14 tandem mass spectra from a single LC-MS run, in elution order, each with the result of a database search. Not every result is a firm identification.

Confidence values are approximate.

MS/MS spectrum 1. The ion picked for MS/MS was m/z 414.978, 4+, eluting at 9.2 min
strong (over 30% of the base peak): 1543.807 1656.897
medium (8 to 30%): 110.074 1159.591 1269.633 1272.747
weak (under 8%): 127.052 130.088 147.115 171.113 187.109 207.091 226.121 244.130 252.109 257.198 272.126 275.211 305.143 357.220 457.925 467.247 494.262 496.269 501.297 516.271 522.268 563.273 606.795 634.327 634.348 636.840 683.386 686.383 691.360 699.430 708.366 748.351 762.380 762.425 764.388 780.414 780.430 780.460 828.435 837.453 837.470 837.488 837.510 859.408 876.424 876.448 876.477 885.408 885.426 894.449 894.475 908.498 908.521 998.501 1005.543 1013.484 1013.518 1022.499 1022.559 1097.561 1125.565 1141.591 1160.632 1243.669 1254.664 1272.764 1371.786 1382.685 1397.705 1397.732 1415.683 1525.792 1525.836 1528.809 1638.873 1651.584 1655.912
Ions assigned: 147.115 -> y1 | 275.211 -> y2 | 683.386 -> y5 | 780.460 -> y6 | 837.470 -> y7 | 908.498 -> y8 | 1022.559 -> y9 | 1159.591 -> y10 | 636.840 -> y11^2+ | 1371.786 -> y12 | 686.383 -> y12^2+ | 457.925 -> y12^3+ | 496.269 -> y13^3+ | 1543.807 -> y14 | 171.113 -> b2 | 634.327 -> b12^2+ | 1382.685 -> b13 | 130.088 -> y1-17 | 257.198 -> y2-18 | 187.109 -> y3-17^2+ | 762.425 -> y6-18 | 1005.543 -> y9-17 | 1141.591 -> y10-18 | 1254.664 -> y11-18 | 1525.792 -> y14-18 | 859.408 -> b9-18 | 1656.897 -> parent | 226.121 -> int(AGP) | 272.126 -> int(GDV) | 634.348 -> int(PHRDK) | 110.074 -> imm H
Sequence: IGDVIHNAGPHRDKK (confident)
PTMs: none
Backbone bonds with an ion: 13 of 14
Neutral mass: 1655.883 Da

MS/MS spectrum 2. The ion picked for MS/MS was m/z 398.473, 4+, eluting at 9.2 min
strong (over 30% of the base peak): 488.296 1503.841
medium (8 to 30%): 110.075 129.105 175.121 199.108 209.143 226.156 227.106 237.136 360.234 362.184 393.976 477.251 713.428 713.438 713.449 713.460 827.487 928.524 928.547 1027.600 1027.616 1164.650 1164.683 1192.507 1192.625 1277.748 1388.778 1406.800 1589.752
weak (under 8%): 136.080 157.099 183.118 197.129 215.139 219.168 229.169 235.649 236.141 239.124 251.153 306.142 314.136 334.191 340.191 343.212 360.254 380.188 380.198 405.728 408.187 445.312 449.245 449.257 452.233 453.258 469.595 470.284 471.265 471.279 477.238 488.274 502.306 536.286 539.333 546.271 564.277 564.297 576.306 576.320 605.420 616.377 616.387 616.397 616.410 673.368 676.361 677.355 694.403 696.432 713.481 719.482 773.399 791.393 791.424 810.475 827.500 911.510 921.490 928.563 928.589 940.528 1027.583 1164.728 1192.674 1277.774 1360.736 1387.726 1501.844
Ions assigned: 175.121 -> y1 | 360.234 -> y3 | 488.296 -> y4 | 616.387 -> y5 | 713.438 -> y6 | 827.487 -> y7 | 928.524 -> y8 | 1027.600 -> y9 | 343.212 -> y9^3+ | 1164.650 -> y10 | 1277.748 -> y11 | 1406.800 -> y12 | 469.595 -> y12^3+ | 1503.841 -> y13 | 314.136 -> b3 | 564.277 -> b5 | 470.284 -> y4-18 | 471.265 -> y4-17 | 236.141 -> y4-17^2+ | 696.432 -> y6-17 | 810.475 -> y7-17 | 405.728 -> y7-17^2+ | 911.510 -> y8-17 | 1388.778 -> y12-18 | 546.271 -> b5-18 | 157.099 -> a2 | 536.286 -> a5 | 393.976 -> parent-18^4+ | 199.108 -> int(PE-28) | 209.143 -> int(HV-28) | 226.156 -> int(PK) | 227.106 -> int(PE) | 237.136 -> int(HV) | 251.153 -> int(IH) | 340.191 -> int(PEI) | 362.184 -> int(EIH-18) | 380.188 -> int(EIH) | 477.251 -> int(PEIH) | 539.333 -> int(PKQGK) | 576.320 -> int(PEIHV) | 677.355 -> int(PEIHVT) | 471.279 -> y4-18 M+1
Sequence: SPEIHVTNPKQGKR (confident)
PTMs: none
Backbone bonds with an ion: 12 of 13
Neutral mass: 1589.863 Da

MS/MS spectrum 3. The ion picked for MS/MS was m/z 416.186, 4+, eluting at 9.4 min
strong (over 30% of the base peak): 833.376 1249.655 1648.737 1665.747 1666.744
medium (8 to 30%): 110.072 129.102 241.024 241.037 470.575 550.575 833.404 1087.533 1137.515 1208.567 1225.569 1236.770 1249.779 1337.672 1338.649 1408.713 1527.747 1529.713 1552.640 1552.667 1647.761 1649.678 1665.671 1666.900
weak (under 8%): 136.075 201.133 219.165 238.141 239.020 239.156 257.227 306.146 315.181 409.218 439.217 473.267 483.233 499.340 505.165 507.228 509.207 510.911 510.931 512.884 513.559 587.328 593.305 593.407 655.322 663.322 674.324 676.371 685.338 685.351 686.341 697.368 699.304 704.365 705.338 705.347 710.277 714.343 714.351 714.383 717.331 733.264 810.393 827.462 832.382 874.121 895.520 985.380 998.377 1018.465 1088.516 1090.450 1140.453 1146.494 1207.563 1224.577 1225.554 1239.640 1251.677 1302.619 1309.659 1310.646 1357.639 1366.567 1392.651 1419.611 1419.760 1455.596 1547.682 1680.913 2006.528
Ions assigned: no ion series assigned
Sequence: unassigned
Neutral mass: 1660.715 Da

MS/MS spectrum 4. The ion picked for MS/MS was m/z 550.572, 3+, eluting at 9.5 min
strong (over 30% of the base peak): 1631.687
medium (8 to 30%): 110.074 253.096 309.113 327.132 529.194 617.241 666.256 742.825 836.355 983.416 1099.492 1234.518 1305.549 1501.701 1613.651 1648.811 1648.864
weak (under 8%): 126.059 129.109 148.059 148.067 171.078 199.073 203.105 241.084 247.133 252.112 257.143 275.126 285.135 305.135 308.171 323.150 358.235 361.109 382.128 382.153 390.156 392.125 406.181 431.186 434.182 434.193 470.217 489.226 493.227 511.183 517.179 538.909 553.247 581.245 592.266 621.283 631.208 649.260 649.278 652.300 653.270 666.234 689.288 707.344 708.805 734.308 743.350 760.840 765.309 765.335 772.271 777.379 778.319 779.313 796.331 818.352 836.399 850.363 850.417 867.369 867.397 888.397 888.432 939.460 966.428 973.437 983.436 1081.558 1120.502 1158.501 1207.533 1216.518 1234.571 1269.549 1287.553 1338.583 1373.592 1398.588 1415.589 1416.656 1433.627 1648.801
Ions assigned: 148.059 -> y1 | 392.125 -> y3 | 529.194 -> y4 | 666.256 -> y5 | 765.309 -> y6 | 836.355 -> y7 | 983.416 -> y8 | 1120.502 -> y9 | 1234.518 -> y10 | 1305.549 -> y11 | 653.270 -> y11^2+ | 1433.627 -> y12 | 760.840 -> y13^2+ | 1373.592 -> b12 | 511.183 -> y4-18 | 818.352 -> y7-18 | 1216.518 -> y10-18 | 1287.553 -> y11-18 | 1415.589 -> y12-18 | 708.805 -> y12-17^2+ | 199.073 -> b2-18 | 327.132 -> b3-18 | 649.260 -> b6-18 | 796.331 -> b7-18 | 867.369 -> b8-18 | 434.193 -> b8-18^2+ | 966.428 -> b9-18 | 621.283 -> b11-17^2+ | 742.825 -> b13-18^2+ | 308.171 -> int(AVH) | 323.150 -> int(ANH) | 382.128 -> int(HDE) | 390.156 -> int(HHD) | 470.217 -> int(ANHF) | 489.226 -> int(VHHD) | 110.074 -> imm H
Sequence: ESQANHFAVHHDEE (confident)
PTMs: none
Backbone bonds with an ion: 13 of 13
Neutral mass: 1648.694 Da

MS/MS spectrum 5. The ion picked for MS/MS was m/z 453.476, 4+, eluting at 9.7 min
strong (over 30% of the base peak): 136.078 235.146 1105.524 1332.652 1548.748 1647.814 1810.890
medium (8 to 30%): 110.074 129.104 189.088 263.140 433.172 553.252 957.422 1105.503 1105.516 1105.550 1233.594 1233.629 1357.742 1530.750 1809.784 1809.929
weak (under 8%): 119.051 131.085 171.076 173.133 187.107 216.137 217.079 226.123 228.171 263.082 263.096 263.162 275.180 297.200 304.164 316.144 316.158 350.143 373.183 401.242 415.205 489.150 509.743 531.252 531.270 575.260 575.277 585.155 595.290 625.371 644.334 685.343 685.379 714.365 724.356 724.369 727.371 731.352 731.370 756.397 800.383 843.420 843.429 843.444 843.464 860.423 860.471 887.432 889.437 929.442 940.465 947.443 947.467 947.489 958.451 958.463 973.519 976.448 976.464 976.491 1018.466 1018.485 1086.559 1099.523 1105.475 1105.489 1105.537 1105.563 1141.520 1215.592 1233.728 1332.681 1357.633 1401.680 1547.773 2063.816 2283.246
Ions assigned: 263.082 -> y2 | 575.260 -> y5 | 731.370 -> y6 | 860.423 -> y7 | 947.443 -> y8 | 1018.485 -> y9 | 509.743 -> y9^2+ | 1105.516 -> y10 | 553.252 -> y10^2+ | 1233.594 -> y11 | 1332.681 -> y12 | 724.356 -> y13^2+ | 1647.814 -> y15 | 263.140 -> b2 | 929.442 -> y8-18 | 1215.592 -> y11-18 | 235.146 -> a2 | 1810.890 -> parent | 373.183 -> int(SER) | 136.078 -> imm Y
Sequence: YVTDVKSASERPSKDE (confident)
PTMs: none
Backbone bonds with an ion: 12 of 15
Neutral mass: 1809.875 Da

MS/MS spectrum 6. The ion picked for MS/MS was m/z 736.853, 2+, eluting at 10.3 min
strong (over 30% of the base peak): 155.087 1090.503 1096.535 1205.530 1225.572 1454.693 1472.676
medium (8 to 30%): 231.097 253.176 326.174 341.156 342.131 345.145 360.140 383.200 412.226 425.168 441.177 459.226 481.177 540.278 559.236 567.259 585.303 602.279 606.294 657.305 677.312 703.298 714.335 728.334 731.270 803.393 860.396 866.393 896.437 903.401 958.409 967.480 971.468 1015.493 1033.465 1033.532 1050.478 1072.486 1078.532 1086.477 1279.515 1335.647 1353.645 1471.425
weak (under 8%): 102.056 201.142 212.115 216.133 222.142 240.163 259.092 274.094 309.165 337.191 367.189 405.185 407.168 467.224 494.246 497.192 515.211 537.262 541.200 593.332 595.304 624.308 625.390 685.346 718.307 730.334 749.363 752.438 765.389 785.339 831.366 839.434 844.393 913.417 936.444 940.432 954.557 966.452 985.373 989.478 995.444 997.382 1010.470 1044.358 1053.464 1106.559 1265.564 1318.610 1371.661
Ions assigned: 936.444 -> y9 | 1033.465 -> y10 | 1090.503 -> y11 | 1205.530 -> y12 | 1318.610 -> y13 | 155.087 -> b2 | 383.200 -> b4 | 537.262 -> b6 | 624.308 -> b7 | 839.434 -> b9 | 896.437 -> b10 | 967.480 -> b11 | 1096.535 -> b12 | 1225.572 -> b13 | 1353.645 -> b14 | 677.312 -> b14^2+ | 102.056 -> y1-18 | 231.097 -> y2-17 | 360.140 -> y3-17 | 559.236 -> y5-18 | 703.298 -> y7-18 | 831.366 -> y8-18 | 1015.493 -> y10-18 | 1072.486 -> y11-18 | 606.294 -> b7-18 | 1078.532 -> b12-18 | 1335.647 -> b14-18 | 240.163 -> a3 | 728.334 -> parent-17^2+ | 1472.676 -> parent | 216.133 -> int(SK) | 259.092 -> int(EE) | 326.174 -> int(PID) | 345.145 -> int(SGAE)
Sequence: GPIDGPSKSGAEEQT (confident)
PTMs: none
Backbone bonds with an ion: 12 of 14
Neutral mass: 1471.691 Da

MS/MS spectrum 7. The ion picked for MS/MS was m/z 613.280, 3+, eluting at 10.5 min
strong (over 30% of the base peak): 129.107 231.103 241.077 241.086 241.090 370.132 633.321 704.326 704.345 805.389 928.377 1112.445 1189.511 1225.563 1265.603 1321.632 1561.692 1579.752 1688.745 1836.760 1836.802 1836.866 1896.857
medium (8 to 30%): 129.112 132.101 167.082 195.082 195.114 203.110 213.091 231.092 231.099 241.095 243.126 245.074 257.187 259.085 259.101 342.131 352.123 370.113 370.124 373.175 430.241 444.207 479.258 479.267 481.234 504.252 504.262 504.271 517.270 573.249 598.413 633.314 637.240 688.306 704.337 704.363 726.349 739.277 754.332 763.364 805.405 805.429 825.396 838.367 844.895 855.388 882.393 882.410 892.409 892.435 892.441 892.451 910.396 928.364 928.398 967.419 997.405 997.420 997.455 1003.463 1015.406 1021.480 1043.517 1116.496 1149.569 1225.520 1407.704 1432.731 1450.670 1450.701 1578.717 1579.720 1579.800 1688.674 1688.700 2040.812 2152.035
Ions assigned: 132.101 -> y1 | 504.262 -> y4 | 633.314 -> y5 | 704.345 -> y6 | 805.389 -> y7 | 892.435 -> y8 | 1021.480 -> y9 | 1149.569 -> y10 | 1321.632 -> y12 | 1450.701 -> y13 | 1579.720 -> y14 | 259.085 -> b2 | 243.126 -> y2-18 | 1003.463 -> y9-18 | 1432.731 -> y13-18 | 1561.692 -> y14-18 | 241.086 -> b2-18 | 370.124 -> b3-18 | 928.398 -> b8-18 | 1015.406 -> b9-18 | 1116.496 -> b10-18 | 1688.700 -> b15-18 | 231.099 -> a2 | 373.175 -> int(EKD) | 444.207 -> int(AEKD)
Sequence: EEEETAKESTAEKDEL (confident)
PTMs: none
Backbone bonds with an ion: 11 of 15
Neutral mass: 1836.818 Da

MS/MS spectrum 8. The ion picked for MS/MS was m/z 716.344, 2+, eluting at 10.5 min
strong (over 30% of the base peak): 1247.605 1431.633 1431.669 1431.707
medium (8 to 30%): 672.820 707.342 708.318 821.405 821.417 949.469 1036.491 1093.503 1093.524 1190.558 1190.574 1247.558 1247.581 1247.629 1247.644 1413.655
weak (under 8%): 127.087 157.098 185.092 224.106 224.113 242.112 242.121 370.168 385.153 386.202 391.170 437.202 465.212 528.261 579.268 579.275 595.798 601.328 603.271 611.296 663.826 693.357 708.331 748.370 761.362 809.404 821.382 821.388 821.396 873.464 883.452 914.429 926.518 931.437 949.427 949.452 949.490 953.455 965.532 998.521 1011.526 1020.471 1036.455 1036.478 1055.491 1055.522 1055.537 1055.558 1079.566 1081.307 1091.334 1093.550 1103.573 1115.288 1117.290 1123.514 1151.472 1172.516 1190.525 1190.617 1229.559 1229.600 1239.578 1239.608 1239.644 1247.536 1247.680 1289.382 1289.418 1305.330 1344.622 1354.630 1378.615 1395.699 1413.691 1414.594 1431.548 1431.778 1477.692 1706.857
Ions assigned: 579.275 -> y5 | 708.318 -> y6 | 821.396 -> y7 | 949.452 -> y8 | 1036.491 -> y9 | 1093.503 -> y10 | 1190.558 -> y11 | 595.798 -> y11^2+ | 1247.581 -> y12 | 1344.622 -> y13 | 672.820 -> y13^2+ | 185.092 -> b2 | 242.112 -> b3 | 611.296 -> b7 | 1239.608 -> b12 | 663.826 -> b13^2+ | 931.437 -> y8-18 | 1172.516 -> y11-18 | 1229.559 -> y12-18 | 224.106 -> b3-18 | 465.212 -> b6-18 | 1093.524 -> b11-17 | 157.098 -> a2 | 707.342 -> parent-18^2+ | 1431.669 -> parent | 370.168 -> int(PGSQ) | 386.202 -> int(GSQI)
Sequence: SPGPGSQIERTESS (confident)
PTMs: none
Backbone bonds with an ion: 11 of 13
Neutral mass: 1430.673 Da

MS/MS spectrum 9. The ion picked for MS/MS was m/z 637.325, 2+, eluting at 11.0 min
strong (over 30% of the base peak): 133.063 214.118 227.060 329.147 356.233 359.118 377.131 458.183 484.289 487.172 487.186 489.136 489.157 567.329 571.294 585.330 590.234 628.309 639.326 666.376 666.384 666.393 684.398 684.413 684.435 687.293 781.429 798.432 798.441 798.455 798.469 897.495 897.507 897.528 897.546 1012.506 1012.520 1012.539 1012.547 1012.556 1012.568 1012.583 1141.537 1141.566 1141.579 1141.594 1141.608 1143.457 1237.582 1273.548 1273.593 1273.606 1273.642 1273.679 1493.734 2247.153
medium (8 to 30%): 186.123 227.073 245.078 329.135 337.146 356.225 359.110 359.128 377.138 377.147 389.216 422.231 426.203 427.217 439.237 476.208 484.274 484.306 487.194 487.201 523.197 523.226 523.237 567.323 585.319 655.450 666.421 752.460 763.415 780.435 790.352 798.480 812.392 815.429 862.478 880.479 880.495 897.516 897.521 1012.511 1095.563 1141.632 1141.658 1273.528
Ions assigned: 133.063 -> y1 | 377.131 -> y3 | 476.208 -> y4 | 590.234 -> y5 | 790.352 -> y7 | 356.233 -> b3 | 484.289 -> b4 | 585.330 -> b5 | 684.398 -> b6 | 798.441 -> b7 | 897.516 -> b8 | 1012.539 -> b9 | 1141.579 -> b10 | 571.294 -> b10^2+ | 245.078 -> y2-17 | 359.118 -> y3-18 | 458.183 -> y4-18 | 567.323 -> b5-18 | 666.393 -> b6-18 | 780.435 -> b7-18 | 781.429 -> b7-17 | 880.495 -> b8-17 | 628.309 -> parent-18^2+ | 1273.642 -> parent | 329.147 -> int(NVD)
Sequence: KNLQTVNVDEN (confident)
PTMs: none
Backbone bonds with an ion: 8 of 10
Neutral mass: 1272.635 Da

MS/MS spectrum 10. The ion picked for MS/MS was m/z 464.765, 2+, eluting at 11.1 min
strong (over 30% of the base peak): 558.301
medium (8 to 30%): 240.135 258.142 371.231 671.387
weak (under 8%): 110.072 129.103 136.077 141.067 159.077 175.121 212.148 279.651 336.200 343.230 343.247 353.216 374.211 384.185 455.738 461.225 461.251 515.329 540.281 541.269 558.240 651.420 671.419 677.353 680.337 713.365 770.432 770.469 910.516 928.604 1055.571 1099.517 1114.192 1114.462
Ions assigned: 175.121 -> y1 | 374.211 -> y3 | 461.251 -> y4 | 558.301 -> y5 | 279.651 -> y5^2+ | 671.387 -> y6 | 336.200 -> y6^2+ | 770.469 -> y7 | 159.077 -> b2 | 258.142 -> b3 | 371.231 -> b4 | 540.281 -> y5-18 | 541.269 -> y5-17 | 141.067 -> b2-18 | 240.135 -> b3-18 | 353.216 -> b4-18 | 343.230 -> a4 | 384.185 -> int(PSAQ)
Sequence: GTVLPSAQR (probable)
PTMs: none
Backbone bonds with an ion: 6 of 8
Neutral mass: 927.515 Da

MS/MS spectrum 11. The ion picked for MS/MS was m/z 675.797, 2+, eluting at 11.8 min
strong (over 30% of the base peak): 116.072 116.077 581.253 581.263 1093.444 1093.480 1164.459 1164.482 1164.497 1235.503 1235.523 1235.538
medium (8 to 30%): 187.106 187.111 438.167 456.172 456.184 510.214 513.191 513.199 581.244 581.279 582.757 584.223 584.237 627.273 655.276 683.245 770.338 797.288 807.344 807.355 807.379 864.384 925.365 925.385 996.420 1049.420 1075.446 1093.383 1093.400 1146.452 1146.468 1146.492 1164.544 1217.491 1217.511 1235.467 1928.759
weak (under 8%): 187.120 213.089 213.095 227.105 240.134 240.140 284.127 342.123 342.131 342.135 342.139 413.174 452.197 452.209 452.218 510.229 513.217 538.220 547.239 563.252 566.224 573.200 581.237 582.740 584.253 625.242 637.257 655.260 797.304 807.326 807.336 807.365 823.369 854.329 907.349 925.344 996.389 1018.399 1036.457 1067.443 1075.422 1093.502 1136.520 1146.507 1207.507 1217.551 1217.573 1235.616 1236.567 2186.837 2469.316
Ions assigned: 116.072 -> y1 | 187.106 -> y2 | 770.338 -> y9 | 240.134 -> b3 | 452.218 -> b5 | 581.253 -> b6 | 807.355 -> b8 | 864.384 -> b9 | 1036.457 -> b11 | 1093.444 -> b12 | 1164.482 -> b13 | 1235.523 -> b14 | 655.276 -> y8-18 | 996.389 -> y11-18 | 563.252 -> b6-18 | 1018.399 -> b11-18 | 1075.422 -> b12-18 | 1146.468 -> b13-18 | 1217.511 -> b14-18 | 284.127 -> int(APD) | 342.131 -> int(PDE) | 413.174 -> int(APDE) | 456.172 -> int(PEGGD) | 510.229 -> int(PAPDE) | 513.199 -> int(PEGGDG) | 625.242 -> int(PDEPEG)
Sequence: APAPDEPEGGDGAAP (confident)
PTMs: none
Backbone bonds with an ion: 9 of 14
Neutral mass: 1349.579 Da

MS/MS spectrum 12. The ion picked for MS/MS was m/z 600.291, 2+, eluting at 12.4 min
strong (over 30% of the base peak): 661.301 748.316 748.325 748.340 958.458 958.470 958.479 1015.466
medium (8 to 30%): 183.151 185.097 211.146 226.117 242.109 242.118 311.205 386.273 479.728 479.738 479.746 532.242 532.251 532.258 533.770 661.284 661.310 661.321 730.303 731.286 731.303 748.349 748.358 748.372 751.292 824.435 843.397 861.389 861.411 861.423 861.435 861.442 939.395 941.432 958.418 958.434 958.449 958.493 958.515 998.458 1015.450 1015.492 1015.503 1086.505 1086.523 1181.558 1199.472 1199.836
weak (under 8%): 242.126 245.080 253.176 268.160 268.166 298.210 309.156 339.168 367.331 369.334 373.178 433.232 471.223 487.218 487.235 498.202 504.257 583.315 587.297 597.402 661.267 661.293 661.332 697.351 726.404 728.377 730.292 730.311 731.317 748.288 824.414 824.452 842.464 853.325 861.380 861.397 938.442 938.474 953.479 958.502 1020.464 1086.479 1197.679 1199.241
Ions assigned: 532.251 -> y4 | 661.293 -> y5 | 748.325 -> y6 | 861.411 -> y7 | 958.458 -> y8 | 479.738 -> y8^2+ | 1015.492 -> y9 | 1086.523 -> y10 | 242.118 -> b3 | 339.168 -> b4 | 824.435 -> b8 | 938.474 -> b9 | 533.770 -> b10^2+ | 245.080 -> y2-17 | 730.311 -> y6-18 | 731.303 -> y6-17 | 843.397 -> y7-18 | 941.432 -> y8-17 | 471.223 -> y8-17^2+ | 998.458 -> y9-17 | 226.117 -> int(AGP) | 268.166 -> int(GPI) | 487.235 -> int(SERN) | 583.315 -> int(PISER)
Sequence: [+42.0106]-AAGPISERNQD (confident)
PTMs: acetylation on the N-terminus
Backbone bonds with an ion: 10 of 10
Neutral mass: 1198.567 Da

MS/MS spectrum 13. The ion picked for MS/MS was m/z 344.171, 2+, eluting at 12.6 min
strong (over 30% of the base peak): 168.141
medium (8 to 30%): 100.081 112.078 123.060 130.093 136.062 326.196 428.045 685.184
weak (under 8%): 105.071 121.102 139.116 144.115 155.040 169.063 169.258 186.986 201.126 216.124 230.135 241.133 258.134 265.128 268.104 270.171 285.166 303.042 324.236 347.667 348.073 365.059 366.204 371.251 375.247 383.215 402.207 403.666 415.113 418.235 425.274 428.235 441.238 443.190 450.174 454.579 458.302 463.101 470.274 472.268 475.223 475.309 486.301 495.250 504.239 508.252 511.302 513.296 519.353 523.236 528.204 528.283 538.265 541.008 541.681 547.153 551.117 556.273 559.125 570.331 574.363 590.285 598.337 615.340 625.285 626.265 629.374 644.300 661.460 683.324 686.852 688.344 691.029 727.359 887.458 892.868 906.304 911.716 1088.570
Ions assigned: no ion series assigned
Sequence: unassigned
Neutral mass: 686.327 Da

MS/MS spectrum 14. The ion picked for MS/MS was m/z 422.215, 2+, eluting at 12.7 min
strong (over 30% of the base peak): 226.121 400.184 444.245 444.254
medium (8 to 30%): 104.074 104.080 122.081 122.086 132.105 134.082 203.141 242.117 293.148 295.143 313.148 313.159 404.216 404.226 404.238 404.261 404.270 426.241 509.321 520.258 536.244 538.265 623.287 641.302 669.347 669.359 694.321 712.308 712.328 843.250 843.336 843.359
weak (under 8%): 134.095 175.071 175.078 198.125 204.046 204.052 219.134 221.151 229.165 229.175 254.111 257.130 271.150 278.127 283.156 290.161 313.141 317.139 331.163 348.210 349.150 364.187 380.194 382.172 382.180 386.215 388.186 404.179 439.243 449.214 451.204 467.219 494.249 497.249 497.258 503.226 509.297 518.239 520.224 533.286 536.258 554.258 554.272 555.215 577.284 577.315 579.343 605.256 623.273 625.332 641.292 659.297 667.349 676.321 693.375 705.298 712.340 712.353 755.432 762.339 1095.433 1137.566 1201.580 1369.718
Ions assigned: 132.105 -> y1 | 203.141 -> y2 | 444.245 -> y5 | 669.359 -> y7 | 175.071 -> b2 | 400.184 -> b4 | 497.249 -> b5 | 554.258 -> b6 | 641.292 -> b7 | 712.328 -> b8 | 426.241 -> y5-18 | 254.111 -> b3-18 | 382.172 -> b4-18 | 536.244 -> b6-18 | 623.273 -> b7-18 | 694.321 -> b8-18 | 242.117 -> int(PGS) | 295.143 -> int(SPQ-18) | 313.148 -> int(SPQ) | 380.194 -> int(PQPG) | 467.219 -> int(PQPGS) | 538.265 -> int(PQPGSA)
Sequence: SSPQPGSAL (probable)
PTMs: none
Backbone bonds with an ion: 6 of 8
Neutral mass: 842.415 Da

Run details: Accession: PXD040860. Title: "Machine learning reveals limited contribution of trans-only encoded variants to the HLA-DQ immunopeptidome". In terms of species, the sample is from Homo sapiens. Conditions of this sample: run type: fraction series; strain: IHW09100; material: HLA-homozygous B lymphoblastoid cells; medium: RPMI with 15% fetal bovine serum and sodium pyruvate; extract: HLA-DQ-bound peptides (SPVL3 antibody affinity eluate); fraction: RP-HPLC fraction 15. The peptides went into the measurement without being digested by a protease. MS used: TripleTOF 5600.